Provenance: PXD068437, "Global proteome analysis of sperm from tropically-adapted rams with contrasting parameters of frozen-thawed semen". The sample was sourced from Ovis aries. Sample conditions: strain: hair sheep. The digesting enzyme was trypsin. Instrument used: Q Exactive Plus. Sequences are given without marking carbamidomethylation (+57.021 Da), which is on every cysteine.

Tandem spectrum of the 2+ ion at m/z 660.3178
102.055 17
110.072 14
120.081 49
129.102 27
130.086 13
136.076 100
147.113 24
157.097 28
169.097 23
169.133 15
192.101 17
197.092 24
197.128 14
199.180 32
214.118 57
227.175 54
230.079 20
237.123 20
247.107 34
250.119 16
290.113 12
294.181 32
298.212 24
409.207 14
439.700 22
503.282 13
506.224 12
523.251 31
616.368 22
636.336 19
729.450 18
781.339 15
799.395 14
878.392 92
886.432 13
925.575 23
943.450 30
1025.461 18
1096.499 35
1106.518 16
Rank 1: VNYGSYINDFK
Match probability: 0.99
Precursor mass error: +1.3 ppm
Matched intensity: 46%
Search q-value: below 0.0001
Residues the ladder does not order: V1-N2
Fragment assignments:
102.055 17 ?
110.072 14 ?
120.081 49 imm F
129.102 27 y1-H2O
130.086 13 y1-NH3
136.076 100 imm Y
147.113 24 y1
157.097 28 ?
169.097 23 ?
169.133 15 ?
192.101 17 ?
197.092 24 b2-NH3
197.128 14 ?
199.180 32 ?
214.118 57 b2
227.175 54 ?
230.079 20 ND internal
237.123 20 ?
247.107 34 ?
250.119 16 ?
290.113 12 ?
294.181 32 y2
298.212 24 ?
409.207 14 y3
439.700 22 ?
503.282 13 ?
506.224 12 y4-NH3
523.251 31 y4
616.368 22 ?
636.336 19 y5
729.450 18 ?
781.339 15 ?
799.395 14 y6
878.392 92 ?
886.432 13 y7
925.575 23 ?
943.450 30 y8
1025.461 18 ?
1096.499 35 ?
1106.518 16 y9